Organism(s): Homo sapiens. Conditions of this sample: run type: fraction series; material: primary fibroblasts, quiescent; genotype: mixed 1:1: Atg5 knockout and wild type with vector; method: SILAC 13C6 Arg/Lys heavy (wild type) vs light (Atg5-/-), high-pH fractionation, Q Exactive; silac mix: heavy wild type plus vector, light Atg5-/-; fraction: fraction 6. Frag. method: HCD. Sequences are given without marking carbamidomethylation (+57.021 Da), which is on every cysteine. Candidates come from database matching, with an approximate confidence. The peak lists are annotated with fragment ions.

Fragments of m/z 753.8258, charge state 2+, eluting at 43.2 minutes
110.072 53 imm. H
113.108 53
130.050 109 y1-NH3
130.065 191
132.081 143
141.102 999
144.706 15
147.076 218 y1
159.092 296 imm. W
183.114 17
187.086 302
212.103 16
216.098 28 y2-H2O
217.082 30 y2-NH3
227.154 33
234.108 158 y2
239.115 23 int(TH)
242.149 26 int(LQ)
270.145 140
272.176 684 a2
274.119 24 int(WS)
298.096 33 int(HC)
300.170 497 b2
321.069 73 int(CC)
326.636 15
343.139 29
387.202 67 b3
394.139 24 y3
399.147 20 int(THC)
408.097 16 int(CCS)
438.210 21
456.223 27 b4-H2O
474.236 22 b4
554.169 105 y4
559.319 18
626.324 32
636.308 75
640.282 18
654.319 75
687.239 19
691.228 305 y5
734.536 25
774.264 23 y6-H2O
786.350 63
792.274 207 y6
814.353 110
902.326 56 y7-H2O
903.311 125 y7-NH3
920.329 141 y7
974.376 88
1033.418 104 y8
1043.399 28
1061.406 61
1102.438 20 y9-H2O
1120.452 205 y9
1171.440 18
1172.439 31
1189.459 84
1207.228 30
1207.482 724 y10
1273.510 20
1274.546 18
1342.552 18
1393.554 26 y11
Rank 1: LWSSLQTHCCSQ, high
Molecular formula: C62H95N19O21S2
Monoisotopic mass: 1505.6391 Da
Error: -1.4 ppm
Matched intensity: 61%
Bond coverage: 11 of 11
Organism: Homo sapiens
Precursor neutral mass: 1505.637 Da
Residues whose order the peaks leave open: none